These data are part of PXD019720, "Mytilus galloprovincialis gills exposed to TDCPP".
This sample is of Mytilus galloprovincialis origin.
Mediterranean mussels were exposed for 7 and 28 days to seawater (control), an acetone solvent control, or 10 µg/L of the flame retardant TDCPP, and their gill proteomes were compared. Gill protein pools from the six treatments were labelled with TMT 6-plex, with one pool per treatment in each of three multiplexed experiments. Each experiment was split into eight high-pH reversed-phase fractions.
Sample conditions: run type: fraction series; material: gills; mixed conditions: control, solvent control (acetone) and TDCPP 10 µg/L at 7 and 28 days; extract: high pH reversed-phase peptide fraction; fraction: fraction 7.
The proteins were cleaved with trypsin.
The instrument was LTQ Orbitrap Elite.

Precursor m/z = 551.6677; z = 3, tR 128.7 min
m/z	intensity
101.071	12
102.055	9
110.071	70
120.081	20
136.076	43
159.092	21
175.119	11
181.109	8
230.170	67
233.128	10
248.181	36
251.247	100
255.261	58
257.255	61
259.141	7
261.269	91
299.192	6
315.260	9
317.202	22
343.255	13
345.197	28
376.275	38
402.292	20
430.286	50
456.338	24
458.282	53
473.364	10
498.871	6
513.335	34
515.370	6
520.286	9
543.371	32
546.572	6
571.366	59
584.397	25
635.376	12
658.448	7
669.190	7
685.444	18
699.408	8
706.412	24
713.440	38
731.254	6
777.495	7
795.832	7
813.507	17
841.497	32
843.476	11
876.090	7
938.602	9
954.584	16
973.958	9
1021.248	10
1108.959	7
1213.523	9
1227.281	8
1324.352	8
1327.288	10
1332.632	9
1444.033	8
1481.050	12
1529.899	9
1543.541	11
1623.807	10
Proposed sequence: [TMT6plex]-LLQEQLWHK[TMT6plex]
Confidence: 99%
Mods: a TMT 6/10/11-plex tag on the N-terminus and a TMT 6/10/11-plex tag on K9
Molecular formula: C72[13C]8H127N17[15N]2O18
Matched intensity: 32%
Bond coverage: 8 of 8
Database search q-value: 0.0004
Measured neutral mass: 1651.981 Da
Fragment assignments:
* 101.071 = immonium Q
* 102.055 = immonium E
* 110.071 = immonium H
* 159.092 = immonium W
* 230.170 = whole tag
* 315.260 = a1
* 343.255 = b1
* 376.275 = y1
* 456.338 = b2
* 513.335 = y2
* 584.397 = b3
* 685.444 = a4
* 699.408 = y3
* 713.440 = b4
* 813.507 = a5
* 841.497 = b5
* 954.584 = b6
Probably co-isolated: [TMT6plex]-DLLPYGFAIHHAGMAK[TMT6plex]/4 at m/z 550.56, with b2 458.282, b3 571.366, y4 635.376, y5 706.412, y6 843.476